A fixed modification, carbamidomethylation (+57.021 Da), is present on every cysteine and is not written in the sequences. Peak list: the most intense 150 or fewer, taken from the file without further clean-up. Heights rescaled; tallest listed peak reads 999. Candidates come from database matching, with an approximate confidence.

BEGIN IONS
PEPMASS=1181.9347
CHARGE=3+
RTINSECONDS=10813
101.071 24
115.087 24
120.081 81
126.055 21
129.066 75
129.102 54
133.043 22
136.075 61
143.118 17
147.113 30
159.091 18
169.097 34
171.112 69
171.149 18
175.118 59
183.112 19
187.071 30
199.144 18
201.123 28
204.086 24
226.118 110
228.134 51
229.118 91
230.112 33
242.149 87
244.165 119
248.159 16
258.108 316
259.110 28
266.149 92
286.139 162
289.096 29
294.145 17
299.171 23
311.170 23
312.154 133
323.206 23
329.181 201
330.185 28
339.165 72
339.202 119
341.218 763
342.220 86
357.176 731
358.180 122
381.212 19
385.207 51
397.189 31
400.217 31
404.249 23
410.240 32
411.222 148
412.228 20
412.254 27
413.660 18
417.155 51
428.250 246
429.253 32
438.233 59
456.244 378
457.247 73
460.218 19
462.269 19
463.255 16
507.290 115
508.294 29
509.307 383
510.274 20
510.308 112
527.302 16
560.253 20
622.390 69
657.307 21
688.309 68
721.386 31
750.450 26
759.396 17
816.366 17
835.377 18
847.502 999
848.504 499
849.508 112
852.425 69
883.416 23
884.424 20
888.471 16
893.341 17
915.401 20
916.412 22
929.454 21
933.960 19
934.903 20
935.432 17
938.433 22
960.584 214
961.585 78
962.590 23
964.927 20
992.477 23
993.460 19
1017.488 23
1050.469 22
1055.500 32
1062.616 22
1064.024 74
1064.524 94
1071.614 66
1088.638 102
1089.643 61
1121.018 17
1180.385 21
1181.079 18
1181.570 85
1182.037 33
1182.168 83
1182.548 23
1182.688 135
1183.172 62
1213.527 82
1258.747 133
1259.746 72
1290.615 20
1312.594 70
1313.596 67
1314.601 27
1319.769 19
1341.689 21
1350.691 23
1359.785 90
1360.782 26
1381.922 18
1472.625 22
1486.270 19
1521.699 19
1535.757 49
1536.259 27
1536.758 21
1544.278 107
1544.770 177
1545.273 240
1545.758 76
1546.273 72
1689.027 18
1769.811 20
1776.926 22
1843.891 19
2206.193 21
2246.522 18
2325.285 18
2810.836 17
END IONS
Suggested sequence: AGEVVPPAMYQFSQYVCQQTGLQIPQLPAPPK as its M+1 isotope
Reliability: fairly high, 90%
Mods: only the fixed ones; Calculated monoisotopic mass: 3541.7738 Da; Explained intensity: 78%; Source protein: MICOS complex subunit MIC13 (MICOS13, Q5XKP0); Protein positions: 44-75; Organism: Homo sapiens
Peaks accounted for: 147.113 y1, 244.165 y2, 341.218 y3, 171.112 y3^2+, 412.254 y4, 509.307 y5, 622.390 y6, 750.450 y7, 847.502 y8, 960.584 y9, 1088.638 y10, 1258.747 y12, 1359.785 y13, 888.471 y16^2+, 1544.278 y27^2+, 129.066 b2, 258.108 b3, 357.176 b4, 456.244 b5, 721.386 b8, 852.425 b9, 1290.615 b12, 129.102 y1-H2O, 323.206 y3-H2O, 1071.614 y10-NH3, 1535.757 y27-NH3^2+, 339.165 b4-H2O, 438.233 b5-H2O, 101.071 a2, 230.112 a3, 329.181 a4, 428.250 a5, 169.097 int(PA), 171.149 int(VV-CO), 187.071 int(GE), 199.144 int(VV), 201.123 int(EV-CO), 226.118 int(PQ), 229.118 int(EV), 242.149 int(LQ), 266.149 int(PPA), 286.139 int(GEV), 289.096 int(CQ), 299.171 int(GLQ), 339.202 int(QIP), 385.207 int(GEVV), 397.189 int(PPAM), 400.217 int(QTGL), 410.240 int(QLPA), 417.155 int(CQQ), 507.290 int(PQLPA), 560.253 int(PPAMY), 688.309 int(PPAMYQ), 120.081 imm. F, 133.043 imm. C(cam), 136.075 imm. Y, 259.110 b3 isotope, 330.185 a4 isotope, 342.220 y3 isotope, 358.180 b4 isotope, 429.253 a5 isotope, 457.247 b5 isotope, 508.294 int(PQLPA) isotope, 510.308 y5 isotope, 848.504 y8 isotope, 849.508 y8 2nd isotope, 961.585 y9 isotope, 962.590 y9 2nd isotope, 1089.643 y10 isotope, 1259.746 y12 isotope, 1360.782 y13 isotope, 1536.259 y27-NH3^2+ isotope, 1536.758 y27-NH3^2+ 2nd isotope, 1544.770 y27^2+ isotope, 1545.273 y27^2+ 2nd isotope

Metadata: Sample species: Homo sapiens. Experimental condition: method: strong cation exchange fractionation; extract: strong cation exchange peptide fraction; fraction: SCX fraction X. The peptides come from proteins digested with trypsin. The peptide ions were fragmented by HCD.